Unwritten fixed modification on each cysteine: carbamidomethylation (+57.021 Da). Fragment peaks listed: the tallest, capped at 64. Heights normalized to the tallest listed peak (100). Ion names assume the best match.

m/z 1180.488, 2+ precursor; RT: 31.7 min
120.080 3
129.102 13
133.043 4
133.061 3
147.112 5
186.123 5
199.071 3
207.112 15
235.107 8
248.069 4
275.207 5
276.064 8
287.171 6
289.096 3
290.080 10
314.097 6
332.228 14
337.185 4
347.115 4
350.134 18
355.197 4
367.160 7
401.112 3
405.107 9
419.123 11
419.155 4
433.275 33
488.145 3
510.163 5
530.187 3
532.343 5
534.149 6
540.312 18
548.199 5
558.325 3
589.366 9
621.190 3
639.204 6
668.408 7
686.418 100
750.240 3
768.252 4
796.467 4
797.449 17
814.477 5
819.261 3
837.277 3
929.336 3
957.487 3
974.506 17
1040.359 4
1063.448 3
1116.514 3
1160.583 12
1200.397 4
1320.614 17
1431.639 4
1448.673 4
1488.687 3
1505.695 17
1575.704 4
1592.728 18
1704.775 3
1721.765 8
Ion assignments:
y1	147.112
y2	275.207
y3	332.228
y4	433.275
y5	532.343
y6	589.366
y7	686.418
y8	814.477
y9	974.506
y10	1160.583
y11	1320.614
y12	1448.673
y13	1505.695
y14	1592.728
y15	1721.765
b2	235.107
b3	350.134
b4	510.163
b5	639.204
b6	768.252
b9	1040.359
b10	1200.397
y1-18	129.102
y7-18	668.408
y8-18	796.467
y8-17	797.449
y9-17	957.487
y12-17	1431.639
y14-17	1575.704
b5-18	621.190
b6-18	750.240
b7-18	837.277
a2	207.112
internal GK	186.123
internal DC-28	248.069
internal DC	276.064
internal TGK	287.171
internal QC	289.096
internal CE	290.080
internal CW	347.115
internal PGVT	355.197
internal CEE-18	401.112
internal DCE	405.107
internal CEE	419.123
internal DCEE	534.149
internal PGVTGK	540.312
F immonium	120.080
C(cam) immonium	133.043
Top hit: SFDCEESGQCWCQPGVTGKK, probability 0.99
Modifications: only the fixed ones
Monoisotopic mass: 2358.9668 Da
Matched intensity: 90%
Backbone bonds with an ion: 18 of 19
From protein: Laminin subunit alpha-2 (LAMA2, P24043)
Observed mass: 2358.961 Da
Order not fixed by the main ion series: S1-F2

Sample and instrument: Taxon: Homo sapiens. Conditions of this sample: clinical group: histologically normal; time: fetal; material: heart; extract: basic reversed-phase peptide fractionation; method: basic reversed-phase fractionation, LTQ Orbitrap Elite; fraction: 13. Protease used: trypsin. Fragmentation was done with HCD.